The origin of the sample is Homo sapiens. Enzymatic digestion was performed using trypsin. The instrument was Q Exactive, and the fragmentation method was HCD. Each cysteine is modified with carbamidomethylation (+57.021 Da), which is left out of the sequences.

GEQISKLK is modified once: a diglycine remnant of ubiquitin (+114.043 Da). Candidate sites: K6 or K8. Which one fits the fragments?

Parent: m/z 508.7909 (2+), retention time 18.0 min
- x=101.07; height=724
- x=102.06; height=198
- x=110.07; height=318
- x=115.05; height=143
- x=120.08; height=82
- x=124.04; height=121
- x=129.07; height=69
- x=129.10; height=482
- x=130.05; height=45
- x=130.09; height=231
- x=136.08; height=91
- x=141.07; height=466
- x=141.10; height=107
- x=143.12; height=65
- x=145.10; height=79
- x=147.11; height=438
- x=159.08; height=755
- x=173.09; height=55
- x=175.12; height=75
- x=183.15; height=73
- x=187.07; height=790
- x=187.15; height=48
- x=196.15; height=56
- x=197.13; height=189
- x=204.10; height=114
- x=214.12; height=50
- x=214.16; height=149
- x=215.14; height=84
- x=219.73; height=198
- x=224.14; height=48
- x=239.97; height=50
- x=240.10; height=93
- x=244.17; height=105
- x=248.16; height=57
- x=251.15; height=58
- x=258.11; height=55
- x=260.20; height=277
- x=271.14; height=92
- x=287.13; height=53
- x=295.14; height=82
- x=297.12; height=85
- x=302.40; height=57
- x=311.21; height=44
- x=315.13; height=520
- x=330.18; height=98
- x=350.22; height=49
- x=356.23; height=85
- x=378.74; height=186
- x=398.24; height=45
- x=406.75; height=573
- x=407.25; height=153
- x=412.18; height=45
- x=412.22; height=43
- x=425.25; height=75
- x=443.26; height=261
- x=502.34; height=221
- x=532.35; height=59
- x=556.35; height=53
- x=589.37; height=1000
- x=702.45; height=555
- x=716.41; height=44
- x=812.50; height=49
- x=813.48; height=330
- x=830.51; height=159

Modification at K6 explains y1 at 147.11 and y2 at 260.20; modification at K8 does not. The modification sits at K6, so the peptide is GEQISK(+114.04)LK.

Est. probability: 0.99
Marked peaks:
- 101.07: immonium Q
- 102.06: immonium E
- 129.10: y1-H2O
- 130.09: y1-NH3
- 147.11: y1
- 159.08: a2
- 187.07: b2
- 240.10: internal EQ-H2O
- 258.11: internal EQ
- 260.20: y2
- 287.13: a3
- 297.12: b3-H2O
- 315.13: b3
- 330.18: internal SK(+114.04)
- 356.23: internal K(+114.04)L
- 406.75: y6-H2O++
- 407.25: y6-NH3++
- 425.25: internal ISK(+114.04)-H2O
- 443.26: internal ISK(+114.04)
- 502.34: y3
- 556.35: internal ISK(+114.04)L
- 589.37: y4
- 702.45: y5
- 812.50: y6-H2O
- 813.48: y6-NH3
- 830.51: y6